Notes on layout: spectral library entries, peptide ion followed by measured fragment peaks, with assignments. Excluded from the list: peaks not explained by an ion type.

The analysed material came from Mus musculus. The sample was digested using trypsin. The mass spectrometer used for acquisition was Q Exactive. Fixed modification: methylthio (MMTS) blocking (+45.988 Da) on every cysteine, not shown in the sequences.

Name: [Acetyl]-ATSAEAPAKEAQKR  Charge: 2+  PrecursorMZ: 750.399
{175.119, 26} y1
{197.093, 12} b2-H2O
{215.102, 11} b2
{240.137, 7} internal APA
{284.125, 48} b3-H2O
{288.118, 9} internal SAE
{302.135, 6} b3
{355.162, 64} b4-H2O
{373.173, 30} b4
{389.169, 7} internal TSAE
{464.278, 9} y8++
{499.790, 11} y9++
{502.217, 34} b5
{631.360, 7} y5
{927.539, 100} y8
{998.571, 30} y9
{1127.604, 20} y10
{1198.664, 7} y11
{1285.680, 7} y12
Probability: 99%